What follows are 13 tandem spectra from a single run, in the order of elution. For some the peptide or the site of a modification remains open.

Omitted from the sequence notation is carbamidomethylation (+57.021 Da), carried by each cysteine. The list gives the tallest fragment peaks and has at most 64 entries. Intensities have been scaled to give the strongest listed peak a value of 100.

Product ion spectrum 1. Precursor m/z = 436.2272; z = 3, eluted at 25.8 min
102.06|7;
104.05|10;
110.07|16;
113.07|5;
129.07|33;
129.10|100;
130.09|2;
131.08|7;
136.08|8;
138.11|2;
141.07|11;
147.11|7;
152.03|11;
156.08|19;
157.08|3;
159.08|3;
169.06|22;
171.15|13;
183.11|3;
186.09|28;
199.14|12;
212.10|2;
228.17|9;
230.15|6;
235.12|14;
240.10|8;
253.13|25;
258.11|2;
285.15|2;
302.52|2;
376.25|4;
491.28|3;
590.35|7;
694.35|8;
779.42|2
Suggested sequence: EQLGTGMVDTKK
Conf.: fairly confident, 90%
Competing matches: none
Mass error: -0.1 ppm
Annotation: y_1-H2O = 129.10; immonium M = 104.05; b_2-H2O = 240.10; a_1 = 102.06; y_1 = 147.11; y_5 = 590.35; y_3 = 376.25; y_4 = 491.28; y_1-NH3 = 130.09; b_2 = 258.11

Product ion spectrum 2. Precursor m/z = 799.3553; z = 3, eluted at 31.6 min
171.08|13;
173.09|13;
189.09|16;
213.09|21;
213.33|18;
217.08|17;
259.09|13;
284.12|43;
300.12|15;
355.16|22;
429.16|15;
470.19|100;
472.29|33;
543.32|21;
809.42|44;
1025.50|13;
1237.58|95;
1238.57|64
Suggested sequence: TSEETAAPGEADPDTDHEAPVTR
Conf.: fairly confident, 90%
Competing matches: none
Mass error: +1.2 ppm
Annotation: internal-PGEAD = 470.19; y_11 = 1237.58; y_7 = 809.42; internal-PGE = 284.12; y_4 = 472.29; internal-APGE = 355.16; y_5 = 543.32; internal-DP = 213.09; internal-SE = 217.08; b_2 = 189.09; b_3-H2O = 300.12; b_4-H2O = 429.16; b_2-H2O = 171.08; internal-TA = 173.09; y_9 = 1025.50; internal-EE = 259.09

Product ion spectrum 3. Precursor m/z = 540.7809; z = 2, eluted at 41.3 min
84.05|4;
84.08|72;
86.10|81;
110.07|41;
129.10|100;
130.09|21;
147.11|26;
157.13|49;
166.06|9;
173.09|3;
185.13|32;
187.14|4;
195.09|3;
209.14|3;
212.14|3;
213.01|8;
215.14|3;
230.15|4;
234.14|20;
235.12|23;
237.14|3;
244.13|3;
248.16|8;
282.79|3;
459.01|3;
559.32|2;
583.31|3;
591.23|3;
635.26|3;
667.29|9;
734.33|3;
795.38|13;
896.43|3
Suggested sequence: ALTPDDVVTK + a sodium ion in place of a proton (+21.982 Da) (site open)
Conf.: fairly confident, 90%
Competing matches: none
Annotation: y_1-H2O = 129.10; immonium L/I = 86.10; immonium K-NH3 = 84.08; a_2 = 157.13; b_2 = 185.13; y_1 = 147.11; y_1-NH3 = 130.09; y_7 = 795.38; y_2 = 248.16; y_2-H2O = 230.15; internal-LT-CO = 187.14; b_6 = 635.26; y_8 = 896.43; internal-LT = 215.14; b_7 = 734.33; y_5 = 583.31

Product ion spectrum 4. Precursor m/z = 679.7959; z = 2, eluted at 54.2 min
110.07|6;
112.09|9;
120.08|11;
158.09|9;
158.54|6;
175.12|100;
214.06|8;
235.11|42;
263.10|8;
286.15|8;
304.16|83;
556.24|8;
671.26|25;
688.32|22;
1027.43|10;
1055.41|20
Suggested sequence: DFASIDSAPEER with a sodium ion in place of a proton (+21.982 Da); the site is not settled
Conf.: doubtful, 25%
Competing matches: none
Annotation: y_1 = 175.12; y_2 = 304.16; b_6 = 671.26; y_6 = 688.32; b_10 = 1055.41; immonium F = 120.08; a_10 = 1027.43; immonium R-NH3 = 112.09; y_1-NH3 = 158.09; b_5 = 556.24; y_2-H2O = 286.15

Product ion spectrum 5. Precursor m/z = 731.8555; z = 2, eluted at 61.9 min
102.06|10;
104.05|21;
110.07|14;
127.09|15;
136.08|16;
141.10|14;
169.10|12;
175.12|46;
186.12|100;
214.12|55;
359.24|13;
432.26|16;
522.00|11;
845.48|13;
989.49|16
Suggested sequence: NVMQDETIGDIAR with an M+1 precursor
Conf.: fairly confident, 85%
Competing matches: none
Annotation: a_2 = 186.12; b_2 = 214.12; y_1 = 175.12; immonium M = 104.05; y_9 = 989.49; y_3 = 359.24; immonium E = 102.06

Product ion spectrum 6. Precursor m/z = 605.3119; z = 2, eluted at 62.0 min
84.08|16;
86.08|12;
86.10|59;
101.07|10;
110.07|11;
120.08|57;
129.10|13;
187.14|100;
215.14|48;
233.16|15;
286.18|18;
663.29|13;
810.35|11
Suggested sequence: TLALFGSDEQK with an M+1 precursor
Conf.: fairly confident, 85%
Competing matches: none
Annotation: a_2 = 187.14; immonium L/I = 86.10; immonium F = 120.08; b_2 = 215.14; b_3 = 286.18; immonium K-NH3 = 84.08; y_1-H2O = 129.10; y_6 = 663.29; y_7 = 810.35; immonium Q = 101.07

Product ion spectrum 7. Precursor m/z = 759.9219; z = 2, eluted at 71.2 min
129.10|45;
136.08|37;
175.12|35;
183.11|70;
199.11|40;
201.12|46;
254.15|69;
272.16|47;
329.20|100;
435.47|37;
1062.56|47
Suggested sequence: VTAIAYETVQLPGR with an M+1 precursor
Conf.: fairly confident, 90%
Competing matches: none
Annotation: y_3 = 329.20; b_2-H2O = 183.11; b_3-H2O = 254.15; b_3 = 272.16; y_9 = 1062.56; b_2 = 201.12; immonium Y = 136.08; y_1 = 175.12

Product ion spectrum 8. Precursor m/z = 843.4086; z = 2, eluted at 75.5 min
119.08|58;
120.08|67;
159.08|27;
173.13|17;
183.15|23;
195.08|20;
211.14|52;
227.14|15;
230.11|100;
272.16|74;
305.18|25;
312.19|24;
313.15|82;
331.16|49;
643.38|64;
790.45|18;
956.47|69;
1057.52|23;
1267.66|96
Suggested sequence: TQTVFM[+15.9949]GDFPLQTGK
Conf.: fairly confident, 85%
Competing matches: none
Mass error: -6.2 ppm
Annotation: b_2 = 230.11; b_3-H2O = 313.15; immonium F = 120.08; y_6 = 643.38; internal-PL = 211.14; b_3 = 331.16; internal-TG = 159.08; y_3 = 305.18; internal-PL-CO = 183.15; y_7 = 790.45

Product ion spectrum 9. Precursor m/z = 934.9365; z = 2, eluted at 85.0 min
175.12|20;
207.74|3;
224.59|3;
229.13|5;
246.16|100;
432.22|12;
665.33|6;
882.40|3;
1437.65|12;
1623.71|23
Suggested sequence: LGPLFDEANTELDADAR, carrying a sodium ion in place of a proton (+21.982 Da) at an undetermined site
Conf.: tentative, 40%
Competing matches: none
Annotation: y_2 = 246.16; b_15 = 1623.71; y_1 = 175.12; b_13 = 1437.65; y_4 = 432.22; b_6 = 665.33; y_2-NH3 = 229.13

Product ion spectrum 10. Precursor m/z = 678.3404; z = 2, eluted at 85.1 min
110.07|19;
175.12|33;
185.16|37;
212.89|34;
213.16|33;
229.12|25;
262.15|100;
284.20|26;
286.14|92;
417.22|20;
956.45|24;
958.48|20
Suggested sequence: LDGLLATMYDSR with an M+1 precursor
Conf.: fairly confident, 85%
Competing matches: LDGILATMYDSR with an M+1 precursor, doubtful, 5%
Annotation for the leading candidate: y_2 = 262.15; b_3 = 286.14; y_1 = 175.12; internal-GLL = 284.20; b_2 = 229.12; y_8 = 956.45

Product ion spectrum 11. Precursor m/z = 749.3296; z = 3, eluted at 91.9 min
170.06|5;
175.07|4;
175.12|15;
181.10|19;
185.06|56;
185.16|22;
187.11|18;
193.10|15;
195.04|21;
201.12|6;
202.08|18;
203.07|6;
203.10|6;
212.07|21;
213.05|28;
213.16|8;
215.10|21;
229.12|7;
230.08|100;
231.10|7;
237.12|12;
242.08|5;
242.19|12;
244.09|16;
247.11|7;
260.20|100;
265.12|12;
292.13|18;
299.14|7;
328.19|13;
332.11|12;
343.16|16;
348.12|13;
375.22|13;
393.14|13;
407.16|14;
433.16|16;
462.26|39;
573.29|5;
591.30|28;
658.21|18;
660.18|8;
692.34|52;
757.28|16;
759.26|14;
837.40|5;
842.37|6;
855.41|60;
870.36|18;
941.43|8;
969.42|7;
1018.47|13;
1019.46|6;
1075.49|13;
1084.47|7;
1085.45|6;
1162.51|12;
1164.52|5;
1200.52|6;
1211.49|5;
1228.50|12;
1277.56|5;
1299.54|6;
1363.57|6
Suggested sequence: DNYQDVLVDSGYYTESDLK + a sodium ion in place of a proton (+21.982 Da) (site open)
Conf.: fairly confident, 90%
Competing matches: none
Annotation: b_2 = 230.08; y_2 = 260.20; y_7 = 855.41; internal-DS-H2O = 185.06; y_6 = 692.34; y_4 = 462.26; y_5 = 591.30; b_2-NH3 = 213.05; internal-VL-CO = 185.16; b_2-H2O = 212.07; internal-VD = 215.10; b_7 = 870.36; b_5 = 658.21; a_2 = 202.08; internal-YQ = 292.13; internal-VD-CO = 187.11; b_6 = 757.28; internal-TESD = 433.16; internal-LVD = 328.19; y_9 = 1075.49; y_3 = 375.22; b_3 = 393.14; y_8 = 1018.47; b_11 = 1228.50; internal-ESD = 332.11; y_2-H2O = 242.19; y_10 = 1162.51; internal-YT-CO = 237.12; internal-YT = 265.12; a_8 = 941.43; internal-VL = 213.16; internal-TE = 231.10; b_9 = 1084.47; internal-YT-H2O = 247.11; internal-DL = 229.12; b_8 = 969.42; a_7 = 842.37; internal-DS = 203.07; a_11 = 1200.52; internal-TE-CO = 203.10; internal-DL-CO = 201.12; y_7-H2O = 837.40; b_11-NH3 = 1211.49; y_11 = 1277.56; y_5-H2O = 573.29; internal-DS-CO = 175.07

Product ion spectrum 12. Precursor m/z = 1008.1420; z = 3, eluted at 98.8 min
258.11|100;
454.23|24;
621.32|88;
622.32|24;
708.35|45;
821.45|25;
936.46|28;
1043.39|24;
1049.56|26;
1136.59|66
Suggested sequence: AGELTMDQDTHDVTVGDVSIDLSPTEFK with an M+2 precursor
Conf.: fairly confident, 90%
Competing matches: none
Annotation: b_3 = 258.11; y_5 = 621.32; y_10 = 1136.59; y_6 = 708.35; y_8 = 936.46; y_9 = 1049.56; y_7 = 821.45; b_5-H2O = 454.23

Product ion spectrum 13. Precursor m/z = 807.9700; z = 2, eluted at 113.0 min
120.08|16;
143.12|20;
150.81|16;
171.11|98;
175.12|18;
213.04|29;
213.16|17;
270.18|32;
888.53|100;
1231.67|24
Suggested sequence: VAVLDDIPVLAYGIR with an M+1 precursor
Conf.: fairly confident, 90%
Competing matches: none
Annotation: y_8 = 888.53; b_2 = 171.11; b_3 = 270.18; y_11 = 1231.67; a_2 = 143.12; y_1 = 175.12; internal-VL = 213.16

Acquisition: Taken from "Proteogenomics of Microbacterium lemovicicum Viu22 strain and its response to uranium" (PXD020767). Derived from Microbacterium sp. LEw-1055. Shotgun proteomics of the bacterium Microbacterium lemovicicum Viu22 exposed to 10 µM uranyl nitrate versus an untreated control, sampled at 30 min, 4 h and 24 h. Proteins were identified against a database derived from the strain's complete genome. Conditions of this sample: strain: Viu22. Digestion enzyme: trypsin. Note that the instrument was Q Exactive HF.